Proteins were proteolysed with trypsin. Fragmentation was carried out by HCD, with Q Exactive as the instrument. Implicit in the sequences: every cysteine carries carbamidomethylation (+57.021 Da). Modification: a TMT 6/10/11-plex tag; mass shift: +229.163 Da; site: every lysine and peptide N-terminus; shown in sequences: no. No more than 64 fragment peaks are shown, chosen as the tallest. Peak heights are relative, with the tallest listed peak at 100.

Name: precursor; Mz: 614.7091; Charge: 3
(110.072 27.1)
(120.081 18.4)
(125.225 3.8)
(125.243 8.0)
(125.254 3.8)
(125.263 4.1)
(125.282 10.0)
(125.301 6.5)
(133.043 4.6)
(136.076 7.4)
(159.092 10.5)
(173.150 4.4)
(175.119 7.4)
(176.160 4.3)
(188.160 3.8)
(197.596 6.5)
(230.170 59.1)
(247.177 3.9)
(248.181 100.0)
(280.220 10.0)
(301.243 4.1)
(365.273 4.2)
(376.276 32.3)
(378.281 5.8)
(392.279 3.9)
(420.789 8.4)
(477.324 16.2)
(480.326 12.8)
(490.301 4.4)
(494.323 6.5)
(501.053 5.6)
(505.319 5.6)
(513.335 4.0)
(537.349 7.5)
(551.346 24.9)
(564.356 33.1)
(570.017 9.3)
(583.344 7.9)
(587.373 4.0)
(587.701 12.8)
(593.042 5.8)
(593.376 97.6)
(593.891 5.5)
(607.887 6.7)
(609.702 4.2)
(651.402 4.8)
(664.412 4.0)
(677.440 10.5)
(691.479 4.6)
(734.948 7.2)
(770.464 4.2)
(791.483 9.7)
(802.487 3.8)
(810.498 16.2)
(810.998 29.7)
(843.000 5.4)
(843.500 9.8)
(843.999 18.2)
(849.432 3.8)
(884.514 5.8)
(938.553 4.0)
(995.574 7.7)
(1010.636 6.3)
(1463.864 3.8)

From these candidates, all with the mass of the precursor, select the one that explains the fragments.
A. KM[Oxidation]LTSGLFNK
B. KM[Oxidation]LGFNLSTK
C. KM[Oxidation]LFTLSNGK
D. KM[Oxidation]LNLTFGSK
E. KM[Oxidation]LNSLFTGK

Candidate B.

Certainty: almost certain, 99%
Assigned peaks: 120.081 = F immonium; 230.170 = whole tag; 376.276 = y1; 477.324 = y2; 564.356 = y3; 583.344 = b6^2; 593.376 = precursor-CH4SO^3; 677.440 = y4; 791.483 = y5; 938.553 = y6; 995.574 = y7